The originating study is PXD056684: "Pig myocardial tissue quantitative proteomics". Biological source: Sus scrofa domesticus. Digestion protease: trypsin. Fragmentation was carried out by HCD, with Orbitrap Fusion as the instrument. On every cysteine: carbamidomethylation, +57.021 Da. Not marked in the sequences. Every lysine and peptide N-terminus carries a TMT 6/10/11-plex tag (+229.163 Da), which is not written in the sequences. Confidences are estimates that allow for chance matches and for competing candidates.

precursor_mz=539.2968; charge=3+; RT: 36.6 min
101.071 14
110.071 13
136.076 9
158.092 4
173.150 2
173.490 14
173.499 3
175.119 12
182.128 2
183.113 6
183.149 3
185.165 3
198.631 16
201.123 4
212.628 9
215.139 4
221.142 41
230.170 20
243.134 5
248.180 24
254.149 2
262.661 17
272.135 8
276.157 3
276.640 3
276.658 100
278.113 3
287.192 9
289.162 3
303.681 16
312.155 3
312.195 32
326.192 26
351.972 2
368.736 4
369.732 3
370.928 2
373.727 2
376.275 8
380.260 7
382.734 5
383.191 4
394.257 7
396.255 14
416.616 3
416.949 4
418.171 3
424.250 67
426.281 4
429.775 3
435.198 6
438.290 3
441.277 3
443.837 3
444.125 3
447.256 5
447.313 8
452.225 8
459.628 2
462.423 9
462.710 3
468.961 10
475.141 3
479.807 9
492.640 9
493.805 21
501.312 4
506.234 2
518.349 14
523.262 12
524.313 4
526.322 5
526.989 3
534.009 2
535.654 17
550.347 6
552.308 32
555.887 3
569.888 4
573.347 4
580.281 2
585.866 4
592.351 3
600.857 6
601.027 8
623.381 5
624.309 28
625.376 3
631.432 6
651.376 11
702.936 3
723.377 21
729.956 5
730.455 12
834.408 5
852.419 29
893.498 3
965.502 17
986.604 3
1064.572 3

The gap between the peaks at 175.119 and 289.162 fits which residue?
With a residue mass of 114.043, asparagine (N) matches the gap of 114.043.

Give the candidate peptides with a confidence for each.
GHQVIEVTAYNR - 99%

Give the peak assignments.
imm Q	101.071
imm H	110.071
imm Y	136.076
y1-17	158.092
y1	175.119
internal VT-18	183.113
internal VT	201.123
b2(2+)	212.628
internal IE-28	215.139
cleaved tag	230.170
internal IE	243.134
y2-17	272.135
b3(2+)	276.658
internal YN	278.113
b1	287.192
y2	289.162
b4(2+)	326.192
b5-18(2+)	373.727
b5(2+)	382.734
a2	396.255
b2	424.250
y3-17	435.198
b6(2+)	447.256
y3	452.225
y4-17	506.234
y4	523.262
a3	524.313
b3	552.308
a4	623.381
y5	624.309
b4	651.376
y6	723.377
y7-18	834.408
y7	852.419
b6	893.498
y8	965.502
y9	1064.572

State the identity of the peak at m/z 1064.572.
The signal at m/z 1064.572 is annotated y9: the last 9 residues (VIEVTAYNR), charge 1+.